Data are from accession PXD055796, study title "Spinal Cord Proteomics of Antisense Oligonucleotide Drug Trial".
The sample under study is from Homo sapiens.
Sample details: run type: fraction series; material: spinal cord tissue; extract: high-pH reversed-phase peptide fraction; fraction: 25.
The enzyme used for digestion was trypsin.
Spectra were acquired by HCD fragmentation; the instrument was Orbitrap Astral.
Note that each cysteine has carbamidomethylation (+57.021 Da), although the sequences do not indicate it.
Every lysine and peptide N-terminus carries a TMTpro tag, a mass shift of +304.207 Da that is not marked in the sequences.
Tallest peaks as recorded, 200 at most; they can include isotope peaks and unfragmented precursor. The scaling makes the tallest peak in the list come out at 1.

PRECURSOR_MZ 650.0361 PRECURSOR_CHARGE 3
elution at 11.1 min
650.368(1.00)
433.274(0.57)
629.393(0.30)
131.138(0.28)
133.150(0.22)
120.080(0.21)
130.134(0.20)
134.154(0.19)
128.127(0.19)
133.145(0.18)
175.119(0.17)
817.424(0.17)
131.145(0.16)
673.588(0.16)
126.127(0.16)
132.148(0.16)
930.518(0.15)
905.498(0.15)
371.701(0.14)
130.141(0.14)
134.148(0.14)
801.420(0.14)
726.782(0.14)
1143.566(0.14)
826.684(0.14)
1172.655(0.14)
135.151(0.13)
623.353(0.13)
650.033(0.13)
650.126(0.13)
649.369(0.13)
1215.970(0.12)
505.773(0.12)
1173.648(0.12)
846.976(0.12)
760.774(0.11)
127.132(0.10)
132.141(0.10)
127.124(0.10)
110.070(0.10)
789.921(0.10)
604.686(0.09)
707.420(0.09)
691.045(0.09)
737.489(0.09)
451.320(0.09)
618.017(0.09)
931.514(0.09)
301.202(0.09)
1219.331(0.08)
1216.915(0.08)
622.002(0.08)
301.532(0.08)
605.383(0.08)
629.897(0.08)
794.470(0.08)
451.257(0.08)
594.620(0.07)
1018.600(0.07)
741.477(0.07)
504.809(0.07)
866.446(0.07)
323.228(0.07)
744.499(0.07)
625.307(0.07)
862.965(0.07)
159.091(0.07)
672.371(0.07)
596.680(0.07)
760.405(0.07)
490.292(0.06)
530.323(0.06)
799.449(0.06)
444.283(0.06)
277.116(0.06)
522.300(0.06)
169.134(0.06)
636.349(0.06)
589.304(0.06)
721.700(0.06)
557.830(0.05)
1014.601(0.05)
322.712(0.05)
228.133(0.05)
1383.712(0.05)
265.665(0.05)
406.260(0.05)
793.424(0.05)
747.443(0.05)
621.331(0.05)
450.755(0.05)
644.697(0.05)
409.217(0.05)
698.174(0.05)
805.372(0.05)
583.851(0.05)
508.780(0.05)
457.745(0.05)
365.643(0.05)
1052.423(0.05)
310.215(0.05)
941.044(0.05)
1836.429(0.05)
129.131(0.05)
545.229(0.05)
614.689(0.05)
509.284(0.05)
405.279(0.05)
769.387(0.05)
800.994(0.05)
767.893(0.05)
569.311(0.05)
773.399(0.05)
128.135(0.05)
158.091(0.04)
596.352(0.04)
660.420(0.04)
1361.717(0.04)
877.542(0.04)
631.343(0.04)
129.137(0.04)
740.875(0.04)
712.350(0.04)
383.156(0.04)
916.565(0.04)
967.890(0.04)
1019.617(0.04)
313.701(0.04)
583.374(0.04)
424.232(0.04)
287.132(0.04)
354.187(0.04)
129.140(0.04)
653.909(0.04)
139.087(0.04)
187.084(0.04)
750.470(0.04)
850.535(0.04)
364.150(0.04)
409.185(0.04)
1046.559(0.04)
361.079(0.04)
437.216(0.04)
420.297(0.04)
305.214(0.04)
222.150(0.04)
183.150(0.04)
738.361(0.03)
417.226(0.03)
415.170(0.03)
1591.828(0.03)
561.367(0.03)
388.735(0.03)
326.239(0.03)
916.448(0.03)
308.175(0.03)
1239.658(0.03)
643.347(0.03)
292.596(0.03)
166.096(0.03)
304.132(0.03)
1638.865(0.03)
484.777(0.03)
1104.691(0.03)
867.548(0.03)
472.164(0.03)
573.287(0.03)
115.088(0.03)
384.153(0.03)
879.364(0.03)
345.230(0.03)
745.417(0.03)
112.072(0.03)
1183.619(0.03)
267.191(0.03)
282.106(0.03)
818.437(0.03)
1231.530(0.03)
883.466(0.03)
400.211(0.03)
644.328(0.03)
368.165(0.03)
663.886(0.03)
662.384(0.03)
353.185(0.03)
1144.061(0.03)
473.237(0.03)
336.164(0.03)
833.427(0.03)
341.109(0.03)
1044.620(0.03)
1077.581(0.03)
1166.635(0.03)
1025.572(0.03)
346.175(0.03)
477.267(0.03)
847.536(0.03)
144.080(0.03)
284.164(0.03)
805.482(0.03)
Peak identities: 175.12 (y1 +R), 522.30 (y4 +YAI), 623.35 (y5 +T), 760.41 (y6 +H), 817.42 (y7 +G), 409.22 (y7(2+)), 930.52 (y8 +L), 1172.66 (y10 +EL), 433.27 (b1 +Q), 530.32 (b2 +P), 629.39 (b3 +V), 905.50 (b5 +FE), 1018.60 (b6 +L), 158.09 (y1-NH3), 371.70 (y6-H2O(2+)), 400.21 (y7-H2O(2+)), 1025.57 (y9-H2O), 405.28 (a1), 650.03 (precursor(3+)), 473.24 (PVFE internal), 110.07 (imm H), 120.08 (imm F), 305.21 (intact tag), 126.13 (tag reporter), 127.12 (tag reporter), 127.13 (tag reporter), 128.13 (tag reporter), 128.14 (tag reporter), 129.13 (tag reporter), 129.14 (tag reporter), 129.14 (tag reporter), 130.13 (tag reporter), 130.14 (tag reporter), 131.14 (tag reporter), 131.15 (tag reporter), 132.14 (tag reporter), 132.15 (tag reporter), 133.15 (tag reporter), 133.15 (tag reporter), 134.15 (tag reporter), 134.15 (tag reporter), 135.15 (tag reporter), 931.51 (y8 13C), 1173.65 (y10 13C)
Potential peptides: {"QPVFELLGHTYAIR": "99%"}
PTMs: only the fixed ones
Monoisotopic mass: 1947.0903 Da
Mass error: -1.9 ppm
Backbone bonds with an ion: 11 of 13
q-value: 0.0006
Protein: Peroxisomal targeting signal 2 receptor (PEX7, O00628)
Order not fixed by the main ion series: Y11-I13